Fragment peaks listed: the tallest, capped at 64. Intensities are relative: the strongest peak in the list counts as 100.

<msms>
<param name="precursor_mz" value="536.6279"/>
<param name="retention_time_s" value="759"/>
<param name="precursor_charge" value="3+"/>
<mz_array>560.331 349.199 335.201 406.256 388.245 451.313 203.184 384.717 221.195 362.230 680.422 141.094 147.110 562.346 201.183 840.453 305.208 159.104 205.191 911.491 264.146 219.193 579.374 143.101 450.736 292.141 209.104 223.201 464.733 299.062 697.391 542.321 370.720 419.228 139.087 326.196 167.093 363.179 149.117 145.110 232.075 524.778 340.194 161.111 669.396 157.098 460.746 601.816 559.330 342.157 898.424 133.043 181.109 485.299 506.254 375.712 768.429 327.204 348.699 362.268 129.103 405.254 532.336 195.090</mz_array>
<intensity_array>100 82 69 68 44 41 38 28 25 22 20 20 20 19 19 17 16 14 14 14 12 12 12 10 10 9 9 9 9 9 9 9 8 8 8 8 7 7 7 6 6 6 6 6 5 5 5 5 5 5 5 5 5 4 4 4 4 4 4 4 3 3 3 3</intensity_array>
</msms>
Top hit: (+304.21)-TPGHAC(+57.02)TQK(+304.21), 0.99
Modifications: an iTRAQ 8-plex tag on the N-terminus, carbamidomethylation on C6 and an iTRAQ 8-plex tag on K9
Elemental formula: C54[13C]14H114N20[15N]2O20S
Monoisotopic mass: 1606.8711 Da
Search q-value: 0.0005
Observed mass: 1606.862 Da
Termini: one end was not made by the enzyme
Residues the ladder does not order: P2-G3
Peak labels: 451.31 [y_1+], 579.37 [y_2+], 680.42 [y_3+], 840.45 [y_4+], 911.49 [y_5+], 524.78 [y_6++], 601.82 [y_8++], 406.26 [b_1+], 560.33 [b_3+], 697.39 [b_4+], 349.20 [b_4++], 768.43 [b_5+], 384.72 [b_5++], 464.73 [b_6++], 562.35 [y_2-NH3+], 485.30 [b_2-H2O+], 542.32 [b_3-H2O+], 340.19 [b_4-H2O++], 375.71 [b_5-H2O++], 506.25 [b_7-H2O++], 532.34 [a_3+], 669.40 [a_4+], 181.11 [HA-CO internal], 209.10 [HA internal], 232.08 [AC(+57.02) internal], 292.14 [PGH internal], 363.18 [PGHA internal], 133.04 [immonium C(cam)]

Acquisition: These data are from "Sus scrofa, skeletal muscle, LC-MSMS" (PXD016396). Sample source (organism): Sus scrofa domesticus. Conditions of this sample: run type: fraction series; strain: Duroc x Landrace x Large White crossbred; material: longissimus dorsi skeletal muscle; multiplexed diets: control (1.31% lysine), lysine deficiency (0.83% lysine), lysine rescue, pooled reference; fraction: 10. Proteins were proteolysed with trypsin. The instrument in this experiment was Orbitrap Fusion; ions were fragmented by HCD.